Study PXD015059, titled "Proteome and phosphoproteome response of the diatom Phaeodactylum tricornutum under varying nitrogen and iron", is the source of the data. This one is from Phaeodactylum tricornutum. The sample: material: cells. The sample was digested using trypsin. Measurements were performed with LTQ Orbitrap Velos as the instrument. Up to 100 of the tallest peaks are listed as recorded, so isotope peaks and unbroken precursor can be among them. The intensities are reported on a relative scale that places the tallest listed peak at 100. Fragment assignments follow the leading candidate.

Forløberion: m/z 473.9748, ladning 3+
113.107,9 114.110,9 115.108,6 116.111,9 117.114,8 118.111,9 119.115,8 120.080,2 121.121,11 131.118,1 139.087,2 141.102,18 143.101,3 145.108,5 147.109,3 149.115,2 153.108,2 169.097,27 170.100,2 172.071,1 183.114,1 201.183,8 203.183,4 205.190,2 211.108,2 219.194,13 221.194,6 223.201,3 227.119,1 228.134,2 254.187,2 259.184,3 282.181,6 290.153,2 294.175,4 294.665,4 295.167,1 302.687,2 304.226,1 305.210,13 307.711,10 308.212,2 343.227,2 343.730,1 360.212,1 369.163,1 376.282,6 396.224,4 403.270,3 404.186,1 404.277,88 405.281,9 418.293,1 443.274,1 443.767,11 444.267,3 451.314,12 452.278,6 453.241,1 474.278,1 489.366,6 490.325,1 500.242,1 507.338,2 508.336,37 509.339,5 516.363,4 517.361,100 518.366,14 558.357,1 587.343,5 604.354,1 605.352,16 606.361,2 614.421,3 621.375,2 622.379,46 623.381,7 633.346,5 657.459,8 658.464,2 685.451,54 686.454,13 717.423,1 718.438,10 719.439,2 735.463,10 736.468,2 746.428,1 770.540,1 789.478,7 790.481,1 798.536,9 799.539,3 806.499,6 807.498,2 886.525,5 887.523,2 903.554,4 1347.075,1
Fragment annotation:
y1 +K[+304.2054]	451.314
y2 +G	508.336
y3 +N	622.379
y4 +L	735.463
y5 +A	806.499
y6 +P	903.554
y6^2	452.278
b1 +[+304.2054]-V	404.277
b2 +I	517.361
b3 +P	614.421
b4 +A	685.451
b5 +L	798.536
y2-H2O	490.325
y3-NH3	605.352
y4-NH3	718.438
y5-NH3	789.478
y6-NH3	886.525
y6-NH3^2	443.767
a1	376.282
a2	489.366
a4	657.459
a5	770.540
int PA-CO	141.102
int PA	169.097
int NG	172.071
int LN	228.134
int IPA	282.181
int PALN	396.224
int PALNG	453.241
cleaved tag	305.210
tag reporter	113.107
tag reporter	114.110
tag reporter	115.108
tag reporter	116.111
tag reporter	117.114
tag reporter	118.111
tag reporter	119.115
tag reporter	121.121
int PA M+1	170.100
b1 M+1	405.281
y6-NH3^2 M+1	444.267
y2 M+1	509.339
b2 M+1	518.366
y3-NH3 M+1	606.361
y3 M+1	623.381
a4 M+1	658.464
b4 M+1	686.454
y4-NH3 M+1	719.439
y4 M+1	736.468
y5-NH3 M+1	790.481
b5 M+1	799.539
y5 M+1	807.498
y6-NH3 M+1	887.523
Proposed peptides: {"[+304.2054]-VIPALNGK[+304.2054]": "secure, 99%"}
Elemental formula: C51[13C]14H114N16[15N]2O16
Precursor mass error: -3.2 ppm
Matched intensity: 84%
Bond coverage: 7 of 7
Observed mass: 1418.903 Da
Order not fixed by the main ion series: none